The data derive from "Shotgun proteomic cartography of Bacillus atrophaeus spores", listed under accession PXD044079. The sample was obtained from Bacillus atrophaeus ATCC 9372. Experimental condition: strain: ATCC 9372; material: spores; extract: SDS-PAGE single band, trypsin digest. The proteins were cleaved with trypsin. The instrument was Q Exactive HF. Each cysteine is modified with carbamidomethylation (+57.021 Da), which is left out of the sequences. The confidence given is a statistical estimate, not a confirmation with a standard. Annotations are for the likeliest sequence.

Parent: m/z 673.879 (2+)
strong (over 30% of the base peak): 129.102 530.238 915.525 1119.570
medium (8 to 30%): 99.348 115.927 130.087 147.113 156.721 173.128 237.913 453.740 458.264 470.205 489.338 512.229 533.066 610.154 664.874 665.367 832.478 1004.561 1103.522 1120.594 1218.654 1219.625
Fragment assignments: 147.113: y1 +K, 489.338: y4 +LTK, 832.478: y7 +VED, 1004.561: y9 +TA, 1218.654: y11 +VD, 129.102: y1-H2O, 130.087: y1-NH3, 664.874: p-H2O 2+, 665.367: p-NH3 2+, 458.264: internal DLTK
Peptide call: KVDTAVEDLTKK, 99%
Modifications: none
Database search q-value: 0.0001
Source protein: Lipoprotein (BATR1942_13620, A0ABN3ZDF2)
Residues: 284-295
Organism: Bacillus atrophaeus
Precursor neutral mass: 1345.743 Da